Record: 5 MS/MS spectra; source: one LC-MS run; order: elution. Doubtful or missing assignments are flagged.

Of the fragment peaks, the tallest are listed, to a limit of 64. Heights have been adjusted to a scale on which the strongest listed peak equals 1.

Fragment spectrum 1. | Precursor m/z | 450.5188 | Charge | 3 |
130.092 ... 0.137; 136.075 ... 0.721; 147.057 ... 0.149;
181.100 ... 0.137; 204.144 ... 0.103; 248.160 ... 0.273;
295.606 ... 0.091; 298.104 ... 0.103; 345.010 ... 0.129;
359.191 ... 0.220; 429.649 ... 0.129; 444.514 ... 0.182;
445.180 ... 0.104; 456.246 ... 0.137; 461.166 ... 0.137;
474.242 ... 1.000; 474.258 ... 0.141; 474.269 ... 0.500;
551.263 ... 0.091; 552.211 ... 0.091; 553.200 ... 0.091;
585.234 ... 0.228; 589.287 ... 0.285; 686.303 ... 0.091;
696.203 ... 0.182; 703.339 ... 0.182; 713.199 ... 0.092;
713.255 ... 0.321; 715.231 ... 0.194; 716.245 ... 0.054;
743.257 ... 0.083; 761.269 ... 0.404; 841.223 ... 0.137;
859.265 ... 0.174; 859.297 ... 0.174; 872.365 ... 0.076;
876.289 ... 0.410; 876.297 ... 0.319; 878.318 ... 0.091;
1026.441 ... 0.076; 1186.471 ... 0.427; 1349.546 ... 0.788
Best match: YC[+57.0215]HEGNDPETK, 99%
Ion assignments:
130.092 ... 0.137 unassigned; 136.075 ... 0.721 immonium Y; 147.057 ... 0.149 unassigned;
181.100 ... 0.137 unassigned; 204.144 ... 0.103 unassigned; 248.160 ... 0.273 y2;
295.606 ... 0.091 b4(2+); 298.104 ... 0.103 unassigned; 345.010 ... 0.129 unassigned;
359.191 ... 0.220 y3-H2O; 429.649 ... 0.129 b7-H2O(2+); 444.514 ... 0.182 precursor-H2O(3+);
445.180 ... 0.104 unassigned; 456.246 ... 0.137 y4-H2O; 461.166 ... 0.137 b3;
474.242 ... 1.000 unassigned; 474.258 ... 0.141 y4; 474.269 ... 0.500 unassigned;
551.263 ... 0.091 unassigned; 552.211 ... 0.091 unassigned; 553.200 ... 0.091 unassigned;
585.234 ... 0.228 y10-NH3(2+); 589.287 ... 0.285 y5; 686.303 ... 0.091 y6-NH3;
696.203 ... 0.182 unassigned; 703.339 ... 0.182 y6; 713.199 ... 0.092 unassigned;
713.255 ... 0.321 unassigned; 715.231 ... 0.194 unassigned; 716.245 ... 0.054 unassigned;
743.257 ... 0.083 b6-H2O; 761.269 ... 0.404 b6; 841.223 ... 0.137 unassigned;
859.265 ... 0.174 b7-NH3; 859.297 ... 0.174 unassigned; 872.365 ... 0.076 y8-NH3;
876.289 ... 0.410 unassigned; 876.297 ... 0.319 b7; 878.318 ... 0.091 unassigned;
1026.441 ... 0.076 y9; 1186.471 ... 0.427 y10; 1349.546 ... 0.788 precursor

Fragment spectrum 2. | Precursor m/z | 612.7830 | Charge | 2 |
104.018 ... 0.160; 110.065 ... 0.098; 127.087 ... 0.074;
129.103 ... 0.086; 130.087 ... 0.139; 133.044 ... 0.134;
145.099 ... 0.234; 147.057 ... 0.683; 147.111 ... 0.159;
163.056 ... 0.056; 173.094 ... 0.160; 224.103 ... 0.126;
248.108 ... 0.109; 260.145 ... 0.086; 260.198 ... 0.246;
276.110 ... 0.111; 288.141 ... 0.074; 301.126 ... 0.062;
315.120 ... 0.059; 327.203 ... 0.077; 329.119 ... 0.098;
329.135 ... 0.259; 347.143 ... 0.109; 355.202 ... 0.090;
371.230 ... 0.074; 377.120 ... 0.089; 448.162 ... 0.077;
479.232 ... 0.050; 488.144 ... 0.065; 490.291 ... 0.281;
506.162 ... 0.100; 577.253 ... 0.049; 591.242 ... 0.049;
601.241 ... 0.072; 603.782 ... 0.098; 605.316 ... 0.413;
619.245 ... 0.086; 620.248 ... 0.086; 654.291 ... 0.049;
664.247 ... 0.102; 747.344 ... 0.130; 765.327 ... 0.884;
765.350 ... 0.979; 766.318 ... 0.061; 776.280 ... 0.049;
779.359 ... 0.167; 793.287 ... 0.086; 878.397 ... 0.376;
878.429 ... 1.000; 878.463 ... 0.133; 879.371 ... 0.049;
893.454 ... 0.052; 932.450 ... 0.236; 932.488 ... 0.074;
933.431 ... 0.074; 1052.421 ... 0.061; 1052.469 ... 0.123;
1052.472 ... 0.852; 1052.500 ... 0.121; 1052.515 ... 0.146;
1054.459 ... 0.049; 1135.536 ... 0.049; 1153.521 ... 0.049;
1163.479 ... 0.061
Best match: ATC[+71.0371]LC[+57.0215]DTEIK, 90%
Ion assignments:
104.018 ... 0.160 unassigned; 110.065 ... 0.098 unassigned; 127.087 ... 0.074 unassigned;
129.103 ... 0.086 y1-H2O; 130.087 ... 0.139 y1-NH3; 133.044 ... 0.134 immonium C(cam);
145.099 ... 0.234 a2; 147.057 ... 0.683 unassigned; 147.111 ... 0.159 y1;
163.056 ... 0.056 unassigned; 173.094 ... 0.160 b2; 224.103 ... 0.126 unassigned;
248.108 ... 0.109 unassigned; 260.145 ... 0.086 unassigned; 260.198 ... 0.246 y2;
276.110 ... 0.111 unassigned; 288.141 ... 0.074 unassigned; 301.126 ... 0.062 unassigned;
315.120 ... 0.059 unassigned; 327.203 ... 0.077 unassigned; 329.119 ... 0.098 unassigned;
329.135 ... 0.259 unassigned; 347.143 ... 0.109 b3; 355.202 ... 0.090 unassigned;
371.230 ... 0.074 y3-H2O; 377.120 ... 0.089 unassigned; 448.162 ... 0.077 unassigned;
479.232 ... 0.050 unassigned; 488.144 ... 0.065 unassigned; 490.291 ... 0.281 y4;
506.162 ... 0.100 unassigned; 577.253 ... 0.049 unassigned; 591.242 ... 0.049 unassigned;
601.241 ... 0.072 unassigned; 603.782 ... 0.098 precursor-H2O(2+); 605.316 ... 0.413 y5;
619.245 ... 0.086 unassigned; 620.248 ... 0.086 b5; 654.291 ... 0.049 unassigned;
664.247 ... 0.102 unassigned; 747.344 ... 0.130 y6-H2O; 765.327 ... 0.884 unassigned;
765.350 ... 0.979 y6; 766.318 ... 0.061 unassigned; 776.280 ... 0.049 unassigned;
779.359 ... 0.167 unassigned; 793.287 ... 0.086 unassigned; 878.397 ... 0.376 unassigned;
878.429 ... 1.000 y7; 878.463 ... 0.133 unassigned; 879.371 ... 0.049 unassigned;
893.454 ... 0.052 unassigned; 932.450 ... 0.236 unassigned; 932.488 ... 0.074 unassigned;
933.431 ... 0.074 unassigned; 1052.421 ... 0.061 unassigned; 1052.469 ... 0.123 unassigned;
1052.472 ... 0.852 y8; 1052.500 ... 0.121 unassigned; 1052.515 ... 0.146 unassigned;
1054.459 ... 0.049 unassigned; 1135.536 ... 0.049 unassigned; 1153.521 ... 0.049 y9;
1163.479 ... 0.061 unassigned

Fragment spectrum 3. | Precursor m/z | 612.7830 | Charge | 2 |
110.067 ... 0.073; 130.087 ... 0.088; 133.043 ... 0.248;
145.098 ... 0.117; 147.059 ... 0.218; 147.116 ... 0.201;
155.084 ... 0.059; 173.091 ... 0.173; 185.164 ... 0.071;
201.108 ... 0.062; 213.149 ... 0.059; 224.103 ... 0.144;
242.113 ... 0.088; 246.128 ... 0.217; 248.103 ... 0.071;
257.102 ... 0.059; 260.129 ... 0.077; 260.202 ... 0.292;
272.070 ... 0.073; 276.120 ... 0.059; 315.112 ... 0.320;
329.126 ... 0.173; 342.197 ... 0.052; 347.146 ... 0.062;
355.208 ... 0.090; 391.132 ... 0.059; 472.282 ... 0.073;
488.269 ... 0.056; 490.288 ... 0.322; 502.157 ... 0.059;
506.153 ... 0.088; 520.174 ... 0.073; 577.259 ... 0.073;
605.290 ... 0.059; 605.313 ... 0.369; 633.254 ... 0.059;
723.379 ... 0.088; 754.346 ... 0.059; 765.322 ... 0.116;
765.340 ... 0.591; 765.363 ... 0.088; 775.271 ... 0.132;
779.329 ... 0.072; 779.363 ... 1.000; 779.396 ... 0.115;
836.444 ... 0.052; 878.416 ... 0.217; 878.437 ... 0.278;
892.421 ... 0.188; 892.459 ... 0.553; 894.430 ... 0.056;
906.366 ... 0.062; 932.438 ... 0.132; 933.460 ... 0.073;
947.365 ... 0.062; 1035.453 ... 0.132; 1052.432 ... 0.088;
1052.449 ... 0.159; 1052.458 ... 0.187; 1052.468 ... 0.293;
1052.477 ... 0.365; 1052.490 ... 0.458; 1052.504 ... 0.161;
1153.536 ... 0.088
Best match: ATC[+57.0215]LC[+71.0371]DTEIK, 90%
Ion assignments:
110.067 ... 0.073 unassigned; 130.087 ... 0.088 y1-NH3; 133.043 ... 0.248 immonium C(cam);
145.098 ... 0.117 a2; 147.059 ... 0.218 unassigned; 147.116 ... 0.201 unassigned;
155.084 ... 0.059 b2-H2O; 173.091 ... 0.173 b2; 185.164 ... 0.071 unassigned;
201.108 ... 0.062 unassigned; 213.149 ... 0.059 unassigned; 224.103 ... 0.144 unassigned;
242.113 ... 0.088 unassigned; 246.128 ... 0.217 unassigned; 248.103 ... 0.071 unassigned;
257.102 ... 0.059 unassigned; 260.129 ... 0.077 unassigned; 260.202 ... 0.292 y2;
272.070 ... 0.073 unassigned; 276.120 ... 0.059 unassigned; 315.112 ... 0.320 b3-H2O;
329.126 ... 0.173 unassigned; 342.197 ... 0.052 unassigned; 347.146 ... 0.062 unassigned;
355.208 ... 0.090 unassigned; 391.132 ... 0.059 C[+71.0371]DT internal; 472.282 ... 0.073 y4-H2O;
488.269 ... 0.056 unassigned; 490.288 ... 0.322 y4; 502.157 ... 0.059 unassigned;
506.153 ... 0.088 unassigned; 520.174 ... 0.073 C[+71.0371]DTE internal; 577.259 ... 0.073 y9(2+);
605.290 ... 0.059 unassigned; 605.313 ... 0.369 y5; 633.254 ... 0.059 unassigned;
723.379 ... 0.088 unassigned; 754.346 ... 0.059 unassigned; 765.322 ... 0.116 unassigned;
765.340 ... 0.591 unassigned; 765.363 ... 0.088 unassigned; 775.271 ... 0.132 unassigned;
779.329 ... 0.072 unassigned; 779.363 ... 1.000 y6; 779.396 ... 0.115 unassigned;
836.444 ... 0.052 unassigned; 878.416 ... 0.217 unassigned; 878.437 ... 0.278 unassigned;
892.421 ... 0.188 unassigned; 892.459 ... 0.553 y7; 894.430 ... 0.056 unassigned;
906.366 ... 0.062 unassigned; 932.438 ... 0.132 unassigned; 933.460 ... 0.073 unassigned;
947.365 ... 0.062 b8-H2O; 1035.453 ... 0.132 y8-NH3; 1052.432 ... 0.088 unassigned;
1052.449 ... 0.159 unassigned; 1052.458 ... 0.187 unassigned; 1052.468 ... 0.293 unassigned;
1052.477 ... 0.365 y8; 1052.490 ... 0.458 unassigned; 1052.504 ... 0.161 unassigned;
1153.536 ... 0.088 y9

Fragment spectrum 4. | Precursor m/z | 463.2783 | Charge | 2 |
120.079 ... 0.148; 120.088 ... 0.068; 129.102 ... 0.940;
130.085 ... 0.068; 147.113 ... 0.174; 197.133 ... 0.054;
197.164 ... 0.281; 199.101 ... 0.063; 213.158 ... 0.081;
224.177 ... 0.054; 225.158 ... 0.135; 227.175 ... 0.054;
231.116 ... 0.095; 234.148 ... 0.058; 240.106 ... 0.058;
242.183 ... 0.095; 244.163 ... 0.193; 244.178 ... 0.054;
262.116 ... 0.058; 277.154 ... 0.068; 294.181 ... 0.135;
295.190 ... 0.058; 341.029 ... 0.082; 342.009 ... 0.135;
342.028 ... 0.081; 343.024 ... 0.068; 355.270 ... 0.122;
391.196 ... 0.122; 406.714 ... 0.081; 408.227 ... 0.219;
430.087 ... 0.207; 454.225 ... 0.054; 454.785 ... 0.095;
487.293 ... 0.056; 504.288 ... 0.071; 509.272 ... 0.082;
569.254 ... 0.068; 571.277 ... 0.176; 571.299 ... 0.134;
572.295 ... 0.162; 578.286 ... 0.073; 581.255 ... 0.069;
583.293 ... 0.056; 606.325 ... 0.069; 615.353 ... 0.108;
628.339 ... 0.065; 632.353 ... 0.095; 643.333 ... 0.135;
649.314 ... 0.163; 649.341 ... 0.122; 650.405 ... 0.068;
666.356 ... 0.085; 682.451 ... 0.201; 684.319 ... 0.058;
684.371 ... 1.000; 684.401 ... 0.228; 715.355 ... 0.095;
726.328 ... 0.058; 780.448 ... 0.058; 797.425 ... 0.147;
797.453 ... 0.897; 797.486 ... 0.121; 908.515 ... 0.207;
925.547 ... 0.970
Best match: KLIYNFK, 99%
Ion assignments:
120.079 ... 0.148 immonium F; 120.088 ... 0.068 unassigned; 129.102 ... 0.940 y1-H2O;
130.085 ... 0.068 y1-NH3; 147.113 ... 0.174 y1; 197.133 ... 0.054 unassigned;
197.164 ... 0.281 unassigned; 199.101 ... 0.063 unassigned; 213.158 ... 0.081 unassigned;
224.177 ... 0.054 b2-H2O; 225.158 ... 0.135 b2-NH3; 227.175 ... 0.054 unassigned;
231.116 ... 0.095 unassigned; 234.148 ... 0.058 unassigned; 240.106 ... 0.058 unassigned;
242.183 ... 0.095 b2; 244.163 ... 0.193 unassigned; 244.178 ... 0.054 unassigned;
262.116 ... 0.058 unassigned; 277.154 ... 0.068 y2-NH3; 294.181 ... 0.135 y2;
295.190 ... 0.058 unassigned; 341.029 ... 0.082 unassigned; 342.009 ... 0.135 unassigned;
342.028 ... 0.081 unassigned; 343.024 ... 0.068 unassigned; 355.270 ... 0.122 b3;
391.196 ... 0.122 y3-NH3; 406.714 ... 0.081 unassigned; 408.227 ... 0.219 y3;
430.087 ... 0.207 unassigned; 454.225 ... 0.054 unassigned; 454.785 ... 0.095 unassigned;
487.293 ... 0.056 unassigned; 504.288 ... 0.071 unassigned; 509.272 ... 0.082 unassigned;
569.254 ... 0.068 unassigned; 571.277 ... 0.176 y4; 571.299 ... 0.134 unassigned;
572.295 ... 0.162 unassigned; 578.286 ... 0.073 unassigned; 581.255 ... 0.069 unassigned;
583.293 ... 0.056 unassigned; 606.325 ... 0.069 unassigned; 615.353 ... 0.108 b5-NH3;
628.339 ... 0.065 unassigned; 632.353 ... 0.095 unassigned; 643.333 ... 0.135 unassigned;
649.314 ... 0.163 unassigned; 649.341 ... 0.122 unassigned; 650.405 ... 0.068 unassigned;
666.356 ... 0.085 unassigned; 682.451 ... 0.201 unassigned; 684.319 ... 0.058 unassigned;
684.371 ... 1.000 y5; 684.401 ... 0.228 unassigned; 715.355 ... 0.095 unassigned;
726.328 ... 0.058 unassigned; 780.448 ... 0.058 unassigned; 797.425 ... 0.147 unassigned;
797.453 ... 0.897 y6; 797.486 ... 0.121 unassigned; 908.515 ... 0.207 unassigned;
925.547 ... 0.970 precursor

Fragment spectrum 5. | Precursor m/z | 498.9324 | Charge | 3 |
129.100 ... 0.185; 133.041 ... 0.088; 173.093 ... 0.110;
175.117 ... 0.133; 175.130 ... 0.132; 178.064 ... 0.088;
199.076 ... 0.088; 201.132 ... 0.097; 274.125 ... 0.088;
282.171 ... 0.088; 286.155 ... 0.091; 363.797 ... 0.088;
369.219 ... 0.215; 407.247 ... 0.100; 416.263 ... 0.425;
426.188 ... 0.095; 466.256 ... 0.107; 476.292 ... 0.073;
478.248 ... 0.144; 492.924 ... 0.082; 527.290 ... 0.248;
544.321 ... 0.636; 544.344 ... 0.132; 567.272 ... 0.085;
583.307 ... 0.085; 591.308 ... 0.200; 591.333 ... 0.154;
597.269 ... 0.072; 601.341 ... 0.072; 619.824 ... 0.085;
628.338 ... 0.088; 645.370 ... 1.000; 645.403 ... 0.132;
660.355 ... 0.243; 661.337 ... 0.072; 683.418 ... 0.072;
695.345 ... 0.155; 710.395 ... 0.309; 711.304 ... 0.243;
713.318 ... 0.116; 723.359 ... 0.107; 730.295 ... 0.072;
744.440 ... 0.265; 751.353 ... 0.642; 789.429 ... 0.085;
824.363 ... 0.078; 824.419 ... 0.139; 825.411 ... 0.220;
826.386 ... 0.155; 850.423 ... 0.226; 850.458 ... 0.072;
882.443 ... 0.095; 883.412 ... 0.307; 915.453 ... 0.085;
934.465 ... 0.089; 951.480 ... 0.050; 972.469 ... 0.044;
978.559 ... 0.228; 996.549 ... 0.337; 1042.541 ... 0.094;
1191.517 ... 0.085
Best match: [+57.0215]-SPHVLC[+57.0215]VTQQLR, 65%
Ion assignments:
129.100 ... 0.185 unassigned; 133.041 ... 0.088 unassigned; 173.093 ... 0.110 unassigned;
175.117 ... 0.133 y1; 175.130 ... 0.132 unassigned; 178.064 ... 0.088 unassigned;
199.076 ... 0.088 unassigned; 201.132 ... 0.097 unassigned; 274.125 ... 0.088 LC[+57.0215] internal;
282.171 ... 0.088 unassigned; 286.155 ... 0.091 unassigned; 363.797 ... 0.088 unassigned;
369.219 ... 0.215 unassigned; 407.247 ... 0.100 unassigned; 416.263 ... 0.425 y3;
426.188 ... 0.095 unassigned; 466.256 ... 0.107 unassigned; 476.292 ... 0.073 unassigned;
478.248 ... 0.144 b4; 492.924 ... 0.082 precursor-H2O(3+); 527.290 ... 0.248 y4-NH3;
544.321 ... 0.636 y4; 544.344 ... 0.132 unassigned; 567.272 ... 0.085 unassigned;
583.307 ... 0.085 unassigned; 591.308 ... 0.200 unassigned; 591.333 ... 0.154 b5;
597.269 ... 0.072 unassigned; 601.341 ... 0.072 unassigned; 619.824 ... 0.085 unassigned;
628.338 ... 0.088 y5-NH3; 645.370 ... 1.000 y5; 645.403 ... 0.132 unassigned;
660.355 ... 0.243 unassigned; 661.337 ... 0.072 unassigned; 683.418 ... 0.072 unassigned;
695.345 ... 0.155 unassigned; 710.395 ... 0.309 unassigned; 711.304 ... 0.243 unassigned;
713.318 ... 0.116 unassigned; 723.359 ... 0.107 a6; 730.295 ... 0.072 unassigned;
744.440 ... 0.265 y6; 751.353 ... 0.642 b6; 789.429 ... 0.085 unassigned;
824.363 ... 0.078 unassigned; 824.419 ... 0.139 unassigned; 825.411 ... 0.220 unassigned;
826.386 ... 0.155 unassigned; 850.423 ... 0.226 b7; 850.458 ... 0.072 unassigned;
882.443 ... 0.095 unassigned; 883.412 ... 0.307 unassigned; 915.453 ... 0.085 unassigned;
934.465 ... 0.089 unassigned; 951.480 ... 0.050 b8; 972.469 ... 0.044 unassigned;
978.559 ... 0.228 unassigned; 996.549 ... 0.337 unassigned; 1042.541 ... 0.094 unassigned;
1191.517 ... 0.085 unassigned

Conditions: Organisms in this study: Pan troglodytes and Pongo pygmaeus. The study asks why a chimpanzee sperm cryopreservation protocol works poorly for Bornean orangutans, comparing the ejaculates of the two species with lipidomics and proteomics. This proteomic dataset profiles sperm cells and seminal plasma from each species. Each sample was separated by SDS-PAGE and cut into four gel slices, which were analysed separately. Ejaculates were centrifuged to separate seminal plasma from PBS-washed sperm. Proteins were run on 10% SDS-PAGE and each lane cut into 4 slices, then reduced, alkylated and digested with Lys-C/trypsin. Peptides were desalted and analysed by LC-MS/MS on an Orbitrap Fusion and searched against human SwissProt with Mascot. Recorded for this sample: material: sperm cells. Digestion of the proteins employed trypsin. The instrument used was Orbitrap Fusion.